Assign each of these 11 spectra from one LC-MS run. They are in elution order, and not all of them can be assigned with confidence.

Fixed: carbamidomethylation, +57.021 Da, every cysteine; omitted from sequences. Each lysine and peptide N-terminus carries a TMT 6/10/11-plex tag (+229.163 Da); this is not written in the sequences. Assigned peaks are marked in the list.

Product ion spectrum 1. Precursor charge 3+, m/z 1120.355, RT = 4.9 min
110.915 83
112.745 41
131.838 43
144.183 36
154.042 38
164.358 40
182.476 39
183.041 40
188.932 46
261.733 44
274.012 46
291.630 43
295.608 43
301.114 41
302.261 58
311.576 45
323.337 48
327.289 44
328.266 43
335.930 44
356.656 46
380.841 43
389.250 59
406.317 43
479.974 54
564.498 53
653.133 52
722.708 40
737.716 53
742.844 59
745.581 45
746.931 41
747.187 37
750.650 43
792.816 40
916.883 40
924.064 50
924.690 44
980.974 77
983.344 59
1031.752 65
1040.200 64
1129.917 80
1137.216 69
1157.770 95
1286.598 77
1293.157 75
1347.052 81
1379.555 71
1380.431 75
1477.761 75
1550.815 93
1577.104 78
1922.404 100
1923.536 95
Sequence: no peptide assigned

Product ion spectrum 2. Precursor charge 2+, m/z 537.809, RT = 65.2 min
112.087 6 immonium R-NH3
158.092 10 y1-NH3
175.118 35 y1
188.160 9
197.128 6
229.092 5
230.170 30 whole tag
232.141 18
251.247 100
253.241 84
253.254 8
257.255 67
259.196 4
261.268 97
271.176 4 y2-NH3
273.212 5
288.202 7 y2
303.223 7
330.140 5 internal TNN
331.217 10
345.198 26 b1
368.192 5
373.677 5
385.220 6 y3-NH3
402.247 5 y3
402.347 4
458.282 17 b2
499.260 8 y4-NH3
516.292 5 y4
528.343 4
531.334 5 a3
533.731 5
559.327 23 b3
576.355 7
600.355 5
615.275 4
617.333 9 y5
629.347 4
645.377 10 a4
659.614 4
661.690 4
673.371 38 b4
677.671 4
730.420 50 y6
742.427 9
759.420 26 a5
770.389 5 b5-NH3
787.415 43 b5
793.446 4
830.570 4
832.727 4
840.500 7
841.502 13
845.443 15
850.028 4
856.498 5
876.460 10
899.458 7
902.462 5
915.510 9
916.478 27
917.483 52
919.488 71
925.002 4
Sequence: DLTNNIR, probability 95%

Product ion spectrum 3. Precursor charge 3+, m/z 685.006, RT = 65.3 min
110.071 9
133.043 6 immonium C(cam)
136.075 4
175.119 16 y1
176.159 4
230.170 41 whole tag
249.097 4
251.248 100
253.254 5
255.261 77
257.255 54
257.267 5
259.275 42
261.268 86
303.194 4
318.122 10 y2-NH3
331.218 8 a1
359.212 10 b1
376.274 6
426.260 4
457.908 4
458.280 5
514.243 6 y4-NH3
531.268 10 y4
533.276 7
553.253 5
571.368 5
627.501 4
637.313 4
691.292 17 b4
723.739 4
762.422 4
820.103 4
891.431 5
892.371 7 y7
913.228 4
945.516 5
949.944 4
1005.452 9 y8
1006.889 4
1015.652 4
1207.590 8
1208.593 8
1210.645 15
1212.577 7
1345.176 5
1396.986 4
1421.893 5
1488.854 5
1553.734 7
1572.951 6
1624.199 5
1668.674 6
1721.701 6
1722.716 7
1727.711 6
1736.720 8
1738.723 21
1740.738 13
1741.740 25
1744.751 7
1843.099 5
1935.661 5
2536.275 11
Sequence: ECGDKLSNCPVCR, probability 90%

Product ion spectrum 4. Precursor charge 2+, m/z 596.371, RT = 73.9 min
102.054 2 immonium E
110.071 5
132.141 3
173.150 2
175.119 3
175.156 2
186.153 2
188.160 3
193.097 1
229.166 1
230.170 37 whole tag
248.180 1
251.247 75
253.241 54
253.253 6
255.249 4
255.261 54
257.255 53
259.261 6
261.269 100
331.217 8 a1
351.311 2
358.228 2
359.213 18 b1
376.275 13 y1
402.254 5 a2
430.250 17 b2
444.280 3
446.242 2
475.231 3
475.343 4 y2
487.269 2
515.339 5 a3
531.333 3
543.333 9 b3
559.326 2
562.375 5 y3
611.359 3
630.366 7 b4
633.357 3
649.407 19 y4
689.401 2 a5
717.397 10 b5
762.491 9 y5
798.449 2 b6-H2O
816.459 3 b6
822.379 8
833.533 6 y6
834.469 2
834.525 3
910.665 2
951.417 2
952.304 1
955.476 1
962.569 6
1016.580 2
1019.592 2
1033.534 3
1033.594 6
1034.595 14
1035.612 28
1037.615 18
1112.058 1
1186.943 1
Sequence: EAISSVK, probability 90%

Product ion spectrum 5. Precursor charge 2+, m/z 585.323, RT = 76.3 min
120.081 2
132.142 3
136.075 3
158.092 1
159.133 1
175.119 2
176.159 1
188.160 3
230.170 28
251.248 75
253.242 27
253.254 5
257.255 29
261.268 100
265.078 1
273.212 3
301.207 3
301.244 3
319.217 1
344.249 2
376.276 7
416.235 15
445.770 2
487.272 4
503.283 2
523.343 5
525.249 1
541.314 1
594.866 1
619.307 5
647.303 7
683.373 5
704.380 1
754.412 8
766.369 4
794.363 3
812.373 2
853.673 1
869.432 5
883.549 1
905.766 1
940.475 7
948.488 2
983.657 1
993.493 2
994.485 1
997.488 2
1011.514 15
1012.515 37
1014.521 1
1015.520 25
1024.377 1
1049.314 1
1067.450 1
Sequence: not identified

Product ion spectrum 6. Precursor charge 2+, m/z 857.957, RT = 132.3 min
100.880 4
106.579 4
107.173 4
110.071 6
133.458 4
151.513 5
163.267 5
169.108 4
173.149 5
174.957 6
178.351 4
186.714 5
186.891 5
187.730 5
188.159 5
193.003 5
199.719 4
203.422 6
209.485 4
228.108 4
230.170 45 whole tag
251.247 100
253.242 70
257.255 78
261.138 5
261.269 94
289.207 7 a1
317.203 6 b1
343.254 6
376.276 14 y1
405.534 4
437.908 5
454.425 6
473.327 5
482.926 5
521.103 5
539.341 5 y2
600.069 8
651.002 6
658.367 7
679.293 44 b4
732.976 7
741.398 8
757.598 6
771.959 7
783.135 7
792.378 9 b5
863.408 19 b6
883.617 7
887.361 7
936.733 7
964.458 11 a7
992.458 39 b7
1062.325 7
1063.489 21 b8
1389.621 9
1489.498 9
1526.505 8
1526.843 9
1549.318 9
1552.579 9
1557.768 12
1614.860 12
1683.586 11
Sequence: SSCDLAEALYK, probability 95%

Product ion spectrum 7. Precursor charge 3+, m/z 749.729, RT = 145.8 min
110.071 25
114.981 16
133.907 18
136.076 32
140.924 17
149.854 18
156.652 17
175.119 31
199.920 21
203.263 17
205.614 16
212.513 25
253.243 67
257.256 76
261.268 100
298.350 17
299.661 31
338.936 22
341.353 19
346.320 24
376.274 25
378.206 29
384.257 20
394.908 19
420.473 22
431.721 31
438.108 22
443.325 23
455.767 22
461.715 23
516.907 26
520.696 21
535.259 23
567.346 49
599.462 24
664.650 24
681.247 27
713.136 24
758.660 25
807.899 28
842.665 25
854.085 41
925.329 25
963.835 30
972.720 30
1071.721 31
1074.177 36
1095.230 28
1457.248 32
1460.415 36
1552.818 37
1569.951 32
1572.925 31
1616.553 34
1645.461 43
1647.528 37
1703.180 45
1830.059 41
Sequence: no reliable match

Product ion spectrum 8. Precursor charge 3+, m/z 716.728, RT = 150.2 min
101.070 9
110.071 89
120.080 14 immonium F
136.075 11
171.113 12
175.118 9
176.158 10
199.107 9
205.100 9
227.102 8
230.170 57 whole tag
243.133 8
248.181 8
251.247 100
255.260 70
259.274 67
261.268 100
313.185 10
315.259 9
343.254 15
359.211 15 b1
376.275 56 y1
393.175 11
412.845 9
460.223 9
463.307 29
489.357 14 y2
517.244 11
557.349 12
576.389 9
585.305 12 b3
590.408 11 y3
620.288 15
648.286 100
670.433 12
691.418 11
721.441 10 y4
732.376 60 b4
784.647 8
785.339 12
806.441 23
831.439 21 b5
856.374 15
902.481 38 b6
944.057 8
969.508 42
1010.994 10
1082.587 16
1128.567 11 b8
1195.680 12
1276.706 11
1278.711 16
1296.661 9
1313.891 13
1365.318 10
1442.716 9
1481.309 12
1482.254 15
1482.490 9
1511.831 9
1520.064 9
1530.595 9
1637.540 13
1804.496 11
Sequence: EPEFVAPEPTTMTIK, probability 99%

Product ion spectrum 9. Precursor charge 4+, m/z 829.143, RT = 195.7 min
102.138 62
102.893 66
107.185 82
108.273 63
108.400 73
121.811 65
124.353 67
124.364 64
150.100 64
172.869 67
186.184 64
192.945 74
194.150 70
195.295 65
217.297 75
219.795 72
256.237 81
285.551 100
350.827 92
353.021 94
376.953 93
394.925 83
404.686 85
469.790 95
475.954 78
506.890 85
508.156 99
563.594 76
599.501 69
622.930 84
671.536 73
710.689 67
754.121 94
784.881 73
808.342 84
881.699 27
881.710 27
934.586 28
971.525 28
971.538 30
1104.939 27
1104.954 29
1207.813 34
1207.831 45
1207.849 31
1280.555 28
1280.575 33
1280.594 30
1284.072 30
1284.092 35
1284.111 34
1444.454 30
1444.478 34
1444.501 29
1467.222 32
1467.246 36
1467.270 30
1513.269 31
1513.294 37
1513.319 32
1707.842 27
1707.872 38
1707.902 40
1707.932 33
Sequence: none found

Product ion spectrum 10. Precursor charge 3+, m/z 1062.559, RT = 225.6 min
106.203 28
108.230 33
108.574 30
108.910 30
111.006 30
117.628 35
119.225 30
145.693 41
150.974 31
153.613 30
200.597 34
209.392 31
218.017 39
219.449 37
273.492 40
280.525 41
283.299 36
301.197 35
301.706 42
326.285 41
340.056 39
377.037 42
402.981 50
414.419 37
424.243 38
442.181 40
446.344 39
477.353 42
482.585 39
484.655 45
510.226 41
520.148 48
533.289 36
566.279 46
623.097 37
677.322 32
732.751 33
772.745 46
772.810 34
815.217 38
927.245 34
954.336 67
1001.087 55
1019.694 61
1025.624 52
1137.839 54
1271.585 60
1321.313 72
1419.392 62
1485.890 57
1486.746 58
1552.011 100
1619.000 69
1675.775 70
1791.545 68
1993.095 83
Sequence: not identified

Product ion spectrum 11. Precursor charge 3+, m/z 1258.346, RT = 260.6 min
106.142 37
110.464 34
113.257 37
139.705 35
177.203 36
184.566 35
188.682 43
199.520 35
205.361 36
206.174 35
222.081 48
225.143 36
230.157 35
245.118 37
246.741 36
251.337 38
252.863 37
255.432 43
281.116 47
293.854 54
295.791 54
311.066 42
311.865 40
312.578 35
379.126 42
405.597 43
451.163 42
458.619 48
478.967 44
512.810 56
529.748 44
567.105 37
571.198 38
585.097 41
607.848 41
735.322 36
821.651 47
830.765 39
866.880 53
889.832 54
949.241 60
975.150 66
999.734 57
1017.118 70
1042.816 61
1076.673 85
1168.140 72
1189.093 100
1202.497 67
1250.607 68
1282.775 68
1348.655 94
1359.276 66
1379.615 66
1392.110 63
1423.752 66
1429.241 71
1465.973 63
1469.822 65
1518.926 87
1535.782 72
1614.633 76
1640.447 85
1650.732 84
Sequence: unassigned

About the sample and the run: Sample source (organism): Mytilus galloprovincialis. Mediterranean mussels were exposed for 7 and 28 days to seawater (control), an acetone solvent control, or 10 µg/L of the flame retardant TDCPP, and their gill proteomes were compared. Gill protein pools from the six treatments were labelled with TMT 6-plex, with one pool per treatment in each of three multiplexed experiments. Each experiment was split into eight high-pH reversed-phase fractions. Recorded for this sample: run type: fraction series; material: gills; mixed conditions: control, solvent control (acetone) and TDCPP 10 µg/L at 7 and 28 days; extract: high pH reversed-phase peptide fraction; fraction: fraction 4. The proteins underwent trypsin digestion. The experiment used LTQ Orbitrap Elite as its mass spectrometer.